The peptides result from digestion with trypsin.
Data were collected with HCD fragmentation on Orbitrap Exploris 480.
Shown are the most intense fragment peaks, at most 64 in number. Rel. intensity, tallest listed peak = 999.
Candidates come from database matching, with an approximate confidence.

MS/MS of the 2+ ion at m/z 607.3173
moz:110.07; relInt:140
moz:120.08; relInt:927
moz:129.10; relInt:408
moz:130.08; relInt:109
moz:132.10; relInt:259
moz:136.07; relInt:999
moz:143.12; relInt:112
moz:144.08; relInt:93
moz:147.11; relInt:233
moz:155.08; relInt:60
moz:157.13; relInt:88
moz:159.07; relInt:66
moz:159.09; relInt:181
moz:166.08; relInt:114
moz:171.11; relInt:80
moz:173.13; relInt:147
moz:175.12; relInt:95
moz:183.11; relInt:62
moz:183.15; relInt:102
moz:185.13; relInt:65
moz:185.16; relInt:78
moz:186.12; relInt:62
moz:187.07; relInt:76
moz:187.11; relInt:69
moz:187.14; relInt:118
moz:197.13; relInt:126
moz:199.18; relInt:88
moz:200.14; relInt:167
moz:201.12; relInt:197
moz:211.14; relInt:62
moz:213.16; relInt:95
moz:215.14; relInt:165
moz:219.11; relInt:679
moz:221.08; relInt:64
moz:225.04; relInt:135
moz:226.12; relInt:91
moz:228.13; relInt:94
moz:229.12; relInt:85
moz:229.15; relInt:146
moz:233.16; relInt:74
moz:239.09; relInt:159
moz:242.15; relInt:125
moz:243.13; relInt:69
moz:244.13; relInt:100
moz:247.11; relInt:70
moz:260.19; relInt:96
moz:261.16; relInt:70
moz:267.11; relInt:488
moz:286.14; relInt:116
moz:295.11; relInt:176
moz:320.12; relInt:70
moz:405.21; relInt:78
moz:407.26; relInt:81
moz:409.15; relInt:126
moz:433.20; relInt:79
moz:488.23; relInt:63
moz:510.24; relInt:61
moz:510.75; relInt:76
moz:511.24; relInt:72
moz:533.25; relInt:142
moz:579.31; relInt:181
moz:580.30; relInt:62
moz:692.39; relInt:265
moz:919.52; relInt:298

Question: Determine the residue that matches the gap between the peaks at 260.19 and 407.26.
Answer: The gap comes to 147.07. The residue that fits is phenylalanine (F), residue mass 147.07.

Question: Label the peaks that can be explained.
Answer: immonium Y = 136.07, immonium F = 120.08, a2 = 267.11, y1-H2O = 129.10, y8 = 919.52, y6 = 692.39, y1 = 147.11, y5 = 579.31, b2 = 295.11, b3 = 409.15, internal LGD = 286.14, y1-NH3 = 130.08, y2 = 260.19, y3 = 407.26, internal LGDF = 433.20, internal GDF = 320.12

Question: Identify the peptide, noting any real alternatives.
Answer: YMNILGDFIK
Probability: 0.99